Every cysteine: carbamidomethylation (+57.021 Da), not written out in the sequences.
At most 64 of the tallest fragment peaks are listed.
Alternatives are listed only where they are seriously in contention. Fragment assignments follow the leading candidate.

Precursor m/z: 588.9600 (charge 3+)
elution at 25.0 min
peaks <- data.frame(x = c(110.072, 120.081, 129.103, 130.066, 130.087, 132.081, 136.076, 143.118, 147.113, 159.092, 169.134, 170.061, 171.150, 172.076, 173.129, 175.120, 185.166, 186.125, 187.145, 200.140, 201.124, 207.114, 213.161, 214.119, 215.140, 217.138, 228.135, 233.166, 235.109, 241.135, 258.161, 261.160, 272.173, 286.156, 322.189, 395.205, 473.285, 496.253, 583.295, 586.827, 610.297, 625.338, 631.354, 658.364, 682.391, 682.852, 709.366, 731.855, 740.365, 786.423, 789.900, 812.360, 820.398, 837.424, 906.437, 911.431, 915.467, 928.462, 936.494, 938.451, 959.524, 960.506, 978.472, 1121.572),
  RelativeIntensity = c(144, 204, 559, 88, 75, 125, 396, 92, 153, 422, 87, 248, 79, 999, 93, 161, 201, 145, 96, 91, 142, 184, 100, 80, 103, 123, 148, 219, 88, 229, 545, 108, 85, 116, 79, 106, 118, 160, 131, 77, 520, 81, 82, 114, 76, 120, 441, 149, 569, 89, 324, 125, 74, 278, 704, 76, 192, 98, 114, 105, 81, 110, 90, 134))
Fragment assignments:
136.076 Y immonium
159.092 W immonium
175.120 y1
186.125 internal-KG
200.140 internal-QV-CO
214.119 internal-VN
228.135 internal-QV
258.161 a2
286.156 b2
395.205 y3
496.253 y4
610.297 y5
625.338 y11 2+
682.852 y12 2+
709.366 y6
731.855 y13-NH3 2+
740.365 y13 2+
789.900 y14 2+
812.360 b7-NH3
820.398 y7-NH3
837.424 y7
911.431 b8-NH3
928.462 b8
936.494 y8
1121.572 y10
Candidates, best first:
- WVDDKGQVQVNTGYR (confidence 0.99)
Intensity explained: 45%
Bonds covered: 12 of 14
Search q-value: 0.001
Cleavage: one end was not made by the enzyme
Order not fixed by the main ion series: G6-Q7, G13-Y14

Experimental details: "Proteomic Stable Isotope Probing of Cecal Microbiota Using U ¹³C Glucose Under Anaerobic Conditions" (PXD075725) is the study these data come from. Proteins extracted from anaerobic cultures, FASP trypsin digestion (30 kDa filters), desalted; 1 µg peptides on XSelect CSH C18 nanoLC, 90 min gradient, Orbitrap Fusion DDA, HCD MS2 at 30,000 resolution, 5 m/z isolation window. The sample: organism: mouse cecal microbiota; treatment: 100% U-13C glucose labelling; medium: deoxygenated M9 medium with 0.3 g/L sodium thioglycolate; setting: anaerobic incubation. Proteolysis was carried out with trypsin. The mass spectrometer used was Orbitrap Fusion Lumos, with HCD as the fragmentation method.